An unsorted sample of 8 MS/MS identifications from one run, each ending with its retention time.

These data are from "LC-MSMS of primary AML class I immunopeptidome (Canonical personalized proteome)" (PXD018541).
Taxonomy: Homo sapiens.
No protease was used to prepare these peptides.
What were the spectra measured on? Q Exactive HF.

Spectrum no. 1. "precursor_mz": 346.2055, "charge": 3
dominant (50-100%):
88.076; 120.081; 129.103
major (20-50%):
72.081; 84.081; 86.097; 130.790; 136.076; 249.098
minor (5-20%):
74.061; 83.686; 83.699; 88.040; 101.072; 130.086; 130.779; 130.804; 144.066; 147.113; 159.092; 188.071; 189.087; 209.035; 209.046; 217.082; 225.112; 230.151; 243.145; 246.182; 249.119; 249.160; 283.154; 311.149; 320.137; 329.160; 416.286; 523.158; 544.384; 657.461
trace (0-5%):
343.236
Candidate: DTYLKGLVK
Certainty: secure, 99%
Interpreted peaks:
* 147.113 = y1
* 74.061 = y1²⁺
* 246.182 = y2
* 416.286 = y4
* 544.384 = y5
* 657.461 = y6
* 217.082 = b2
* 129.103 = y1-H2O
* 130.086 = y1-NH3
* 88.040 = a1
* 189.087 = a2
* 72.081 = imm. V
* 84.081 = imm. K-NH3
* 86.097 = imm. L/I
* 136.076 = imm. Y
Eluted at 57.0 min

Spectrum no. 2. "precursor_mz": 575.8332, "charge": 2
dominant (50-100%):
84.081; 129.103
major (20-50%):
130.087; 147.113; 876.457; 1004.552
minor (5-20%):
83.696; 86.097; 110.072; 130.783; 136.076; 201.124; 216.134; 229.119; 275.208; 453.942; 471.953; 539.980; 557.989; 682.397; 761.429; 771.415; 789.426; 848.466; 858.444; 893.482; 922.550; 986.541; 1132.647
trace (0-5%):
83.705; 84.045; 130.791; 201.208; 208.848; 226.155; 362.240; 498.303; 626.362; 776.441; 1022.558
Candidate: EVLRAGYSKK
Certainty: secure, 99%
Interpreted peaks:
* 147.113 = y1
* 275.208 = y2
* 362.240 = y3
* 922.550 = y8
* 229.119 = b2
* 498.303 = b4
* 626.362 = b6
* 789.426 = b7
* 876.457 = b8
* 1004.552 = b9
* 129.103 = y1-H2O
* 130.087 = y1-NH3
* 771.415 = b7-H2O
* 858.444 = b8-H2O
* 986.541 = b9-H2O
* 201.124 = a2
* 761.429 = a7
* 848.466 = a8
* 216.134 = int SK
* 84.045 = imm. E-H2O
* 84.081 = imm. K-NH3
* 86.097 = imm. L/I
* 136.076 = imm. Y
Eluted at 17.9 min

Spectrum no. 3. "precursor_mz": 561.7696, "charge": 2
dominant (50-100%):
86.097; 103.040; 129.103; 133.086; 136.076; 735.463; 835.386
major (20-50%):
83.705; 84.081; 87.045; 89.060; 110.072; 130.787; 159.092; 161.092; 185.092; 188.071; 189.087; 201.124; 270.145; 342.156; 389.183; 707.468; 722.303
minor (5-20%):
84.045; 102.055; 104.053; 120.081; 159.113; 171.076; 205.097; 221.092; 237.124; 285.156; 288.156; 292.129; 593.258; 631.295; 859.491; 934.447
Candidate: TSVLENHHW
Certainty: secure, 99%
Interpreted peaks:
* 205.097 = y1
* 342.156 = y2
* 593.258 = y4
* 722.303 = y5
* 835.386 = y6
* 934.447 = y7
* 189.087 = b2
* 288.156 = b3
* 171.076 = b2-H2O
* 270.145 = b3-H2O
* 161.092 = a2
* 84.045 = imm. E-H2O
* 86.097 = imm. L/I
* 102.055 = imm. E
* 110.072 = imm. H
* 159.092 = imm. W
Eluted at 53.7 min

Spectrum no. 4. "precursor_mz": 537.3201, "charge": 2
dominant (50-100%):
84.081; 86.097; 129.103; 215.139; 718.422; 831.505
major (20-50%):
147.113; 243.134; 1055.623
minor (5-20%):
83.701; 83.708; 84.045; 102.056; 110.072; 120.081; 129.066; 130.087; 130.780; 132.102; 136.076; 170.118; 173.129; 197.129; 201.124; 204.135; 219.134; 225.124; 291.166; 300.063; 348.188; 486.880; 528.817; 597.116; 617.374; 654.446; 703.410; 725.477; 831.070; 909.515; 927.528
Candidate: EILTRIGSGK
Certainty: secure, 99%
Interpreted peaks:
* 147.113 = y1
* 204.135 = y2
* 291.166 = y3
* 348.188 = y4
* 617.374 = y6
* 718.422 = y7
* 831.505 = y8
* 243.134 = b2
* 927.528 = b9
* 129.103 = y1-H2O
* 130.087 = y1-NH3
* 225.124 = b2-H2O
* 909.515 = b9-H2O
* 102.056 = a1
* 215.139 = a2
* 84.045 = imm. E-H2O
* 84.081 = imm. K-NH3
* 86.097 = imm. L/I
Eluted at 40.6 min

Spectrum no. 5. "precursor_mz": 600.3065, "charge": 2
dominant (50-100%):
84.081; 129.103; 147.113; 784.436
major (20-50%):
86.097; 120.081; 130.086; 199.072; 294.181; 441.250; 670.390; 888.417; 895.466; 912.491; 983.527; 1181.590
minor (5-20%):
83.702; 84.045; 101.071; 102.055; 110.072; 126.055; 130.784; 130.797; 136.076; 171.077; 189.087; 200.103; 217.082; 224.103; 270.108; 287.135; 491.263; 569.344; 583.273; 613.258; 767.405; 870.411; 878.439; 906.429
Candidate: ESAQNTKFFK
Certainty: secure, 99%
Interpreted peaks:
* 147.113 = y1
* 294.181 = y2
* 441.250 = y3
* 569.344 = y4
* 670.390 = y5
* 784.436 = y6
* 912.491 = y7
* 983.527 = y8
* 217.082 = b2
* 906.429 = b8
* 129.103 = y1-H2O
* 130.086 = y1-NH3
* 767.405 = y6-NH3
* 895.466 = y7-NH3
* 199.072 = b2-H2O
* 270.108 = b3-H2O
* 613.258 = b6-H2O
* 888.417 = b8-H2O
* 102.055 = a1
* 189.087 = a2
* 878.439 = a8
* 200.103 = int AQ
* 287.135 = int SAQ
* 491.263 = int NTKF
* 84.045 = imm. E-H2O
* 84.081 = imm. K-NH3
* 101.071 = imm. Q
* 120.081 = imm. F
Eluted at 38.8 min

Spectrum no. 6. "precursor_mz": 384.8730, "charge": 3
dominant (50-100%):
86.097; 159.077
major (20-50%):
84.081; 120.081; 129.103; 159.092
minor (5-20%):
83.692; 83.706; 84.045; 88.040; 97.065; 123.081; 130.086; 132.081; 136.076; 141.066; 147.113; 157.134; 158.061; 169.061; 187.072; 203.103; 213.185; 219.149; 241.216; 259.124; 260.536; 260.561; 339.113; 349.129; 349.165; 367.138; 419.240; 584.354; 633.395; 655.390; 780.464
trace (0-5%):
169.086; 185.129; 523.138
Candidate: DAWFTEKKK
Certainty: secure, 99%
Interpreted peaks:
* 147.113 = y1
* 633.395 = y5
* 780.464 = y6
* 187.072 = b2
* 129.103 = y1-H2O
* 130.086 = y1-NH3
* 169.061 = b2-H2O
* 88.040 = a1
* 159.077 = a2
* 84.045 = imm. E-H2O
* 84.081 = imm. K-NH3
* 120.081 = imm. F
* 159.092 = imm. W
Eluted at 42.1 min

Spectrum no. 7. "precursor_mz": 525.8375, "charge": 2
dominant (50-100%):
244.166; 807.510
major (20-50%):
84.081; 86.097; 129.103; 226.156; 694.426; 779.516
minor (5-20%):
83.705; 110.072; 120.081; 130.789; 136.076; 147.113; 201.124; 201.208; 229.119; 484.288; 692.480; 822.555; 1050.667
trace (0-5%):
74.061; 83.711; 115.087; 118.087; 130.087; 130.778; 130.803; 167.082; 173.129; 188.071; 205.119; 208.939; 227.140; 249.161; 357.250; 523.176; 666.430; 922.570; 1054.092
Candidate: DLVRPLLPK
Certainty: secure, 99%
Interpreted peaks:
* 147.113 = y1
* 244.166 = y2
* 357.250 = y3
* 822.555 = y7
* 229.119 = b2
* 484.288 = b4
* 694.426 = b6
* 807.510 = b7
* 129.103 = y1-H2O
* 130.087 = y1-NH3
* 226.156 = y2-H2O
* 227.140 = y2-NH3
* 201.124 = a2
* 666.430 = a6
* 779.516 = a7
* 1050.667 = precursor
* 84.081 = imm. K-NH3
* 86.097 = imm. L/I
Eluted at 62.3 min

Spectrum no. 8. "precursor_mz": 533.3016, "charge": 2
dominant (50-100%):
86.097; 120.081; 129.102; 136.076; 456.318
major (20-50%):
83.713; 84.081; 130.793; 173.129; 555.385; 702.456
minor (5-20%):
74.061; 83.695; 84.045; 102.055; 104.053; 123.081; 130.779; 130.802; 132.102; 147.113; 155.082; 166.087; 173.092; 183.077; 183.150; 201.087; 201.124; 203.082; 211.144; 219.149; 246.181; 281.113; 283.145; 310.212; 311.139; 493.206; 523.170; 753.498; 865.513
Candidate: EAYFVPLVK
Certainty: secure, 99%
Interpreted peaks:
* 147.113 = y1
* 246.181 = y2
* 456.318 = y4
* 555.385 = y5
* 702.456 = y6
* 865.513 = y7
* 201.087 = b2
* 129.102 = y1-H2O
* 183.077 = b2-H2O
* 493.206 = b4-H2O
* 102.055 = a1
* 173.092 = a2
* 183.150 = int PL-CO
* 211.144 = int PL
* 283.145 = int YF-CO
* 310.212 = int VPL
* 311.139 = int YF
* 84.045 = imm. E-H2O
* 84.081 = imm. K-NH3
* 86.097 = imm. L/I
* 120.081 = imm. F
* 136.076 = imm. Y
Eluted at 79.5 min